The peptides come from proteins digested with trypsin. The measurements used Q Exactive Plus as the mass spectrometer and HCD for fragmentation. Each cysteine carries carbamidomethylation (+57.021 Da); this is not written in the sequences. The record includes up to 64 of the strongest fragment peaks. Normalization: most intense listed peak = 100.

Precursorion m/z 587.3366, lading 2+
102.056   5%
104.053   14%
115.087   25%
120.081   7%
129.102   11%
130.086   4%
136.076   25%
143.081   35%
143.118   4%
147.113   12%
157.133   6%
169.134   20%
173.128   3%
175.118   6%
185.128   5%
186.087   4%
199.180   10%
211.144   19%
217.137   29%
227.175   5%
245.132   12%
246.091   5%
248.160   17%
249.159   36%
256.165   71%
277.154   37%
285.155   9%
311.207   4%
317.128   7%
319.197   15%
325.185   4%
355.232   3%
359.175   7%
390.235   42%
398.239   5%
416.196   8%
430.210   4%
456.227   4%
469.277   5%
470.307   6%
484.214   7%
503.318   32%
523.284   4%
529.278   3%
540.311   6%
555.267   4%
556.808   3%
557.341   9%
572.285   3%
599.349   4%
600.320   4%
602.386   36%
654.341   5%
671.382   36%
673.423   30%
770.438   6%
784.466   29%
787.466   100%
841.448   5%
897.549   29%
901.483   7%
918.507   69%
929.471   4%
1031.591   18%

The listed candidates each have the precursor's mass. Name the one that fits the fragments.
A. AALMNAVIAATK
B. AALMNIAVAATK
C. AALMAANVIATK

Answer: A
Matched b and y ions by option: 13 for A, 10 for B and 9 for C.

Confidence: secure
Identified fragments:
147.113: y1
248.160: y2
319.197: y3
390.235: y4
503.318: y5
602.386: y6
673.423: y7
787.466: y8
918.507: y9
1031.591: y10
143.081: b2
256.165: b3
572.285: b6
129.102: y1-H2O
130.086: y1-NH3
770.438: y8-NH3
901.483: y9-NH3
115.087: a2
157.133: AL-CO internal
185.128: AL internal
186.087: NA internal
217.137: LM-CO internal
245.132: LM internal
246.091: MN internal
285.155: NAV internal
317.128: MNA internal
355.232: AVIA internal
359.175: LMN internal
398.239: NAVI internal
416.196: MNAV internal
430.210: ALMN internal
104.053: Imm-M